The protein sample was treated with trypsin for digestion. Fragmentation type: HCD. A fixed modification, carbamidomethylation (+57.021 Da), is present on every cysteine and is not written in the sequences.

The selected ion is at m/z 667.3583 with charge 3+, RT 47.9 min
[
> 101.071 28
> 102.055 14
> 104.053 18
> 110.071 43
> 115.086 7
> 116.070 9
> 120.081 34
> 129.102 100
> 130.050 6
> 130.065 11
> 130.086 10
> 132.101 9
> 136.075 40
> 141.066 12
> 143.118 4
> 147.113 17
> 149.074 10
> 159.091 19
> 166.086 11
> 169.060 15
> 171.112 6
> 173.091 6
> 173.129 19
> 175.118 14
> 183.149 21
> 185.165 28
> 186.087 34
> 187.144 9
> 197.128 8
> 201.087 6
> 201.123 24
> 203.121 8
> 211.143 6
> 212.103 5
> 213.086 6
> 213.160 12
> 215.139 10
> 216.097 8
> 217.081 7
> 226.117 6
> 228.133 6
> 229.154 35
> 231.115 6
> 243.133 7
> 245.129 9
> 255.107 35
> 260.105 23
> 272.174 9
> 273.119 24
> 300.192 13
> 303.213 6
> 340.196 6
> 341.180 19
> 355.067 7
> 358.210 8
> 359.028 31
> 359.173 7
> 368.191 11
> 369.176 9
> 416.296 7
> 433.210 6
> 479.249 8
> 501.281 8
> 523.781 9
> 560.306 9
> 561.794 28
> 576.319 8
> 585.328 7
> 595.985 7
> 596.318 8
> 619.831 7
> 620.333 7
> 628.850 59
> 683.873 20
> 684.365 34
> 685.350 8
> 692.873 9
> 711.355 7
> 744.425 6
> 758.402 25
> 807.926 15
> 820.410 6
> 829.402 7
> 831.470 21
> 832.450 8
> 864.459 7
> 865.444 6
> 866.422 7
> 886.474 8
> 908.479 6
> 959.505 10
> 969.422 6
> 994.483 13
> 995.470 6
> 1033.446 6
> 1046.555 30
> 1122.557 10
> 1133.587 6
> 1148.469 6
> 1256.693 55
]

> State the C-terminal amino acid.
The residue is lysine (K).

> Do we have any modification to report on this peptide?
No, nothing to report.

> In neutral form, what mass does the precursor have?
The value is 1999.053 Da, the product of (m/z − 1.00728) and 3.

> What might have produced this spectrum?
ANSLVMQPISQSQAEIRK
Confidence in the match: 99%

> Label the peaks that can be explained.
101.071	Q immonium
102.055	E immonium
104.053	M immonium
129.102	y1-18
130.086	y1-17
147.113	y1
169.060	b2-17
186.087	b2
255.107	b3-18
273.119	b3
300.192	SLV internal
303.213	y2
359.173	VMQ internal
368.191	b4-18
369.176	b4-17
416.296	y3
523.781	y9^2+
620.333	y11-17^2+
628.850	y11^2+
683.873	y12-18^2+
684.365	y12-17^2+
692.873	y12^2+
758.402	y13^2+
807.926	y14^2+
831.470	y7
1046.555	y9
1256.693	y11

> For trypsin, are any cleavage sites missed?
It contains 1, located after R17.

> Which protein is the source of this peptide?
Putative pre-mRNA-splicing factor ATP-dependent RNA helicase DHX32 (DHX32, Q7L7V1), residues 372 to 389.

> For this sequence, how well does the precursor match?
The deviation from the calculated m/z of 667.3580 is +0.5 ppm.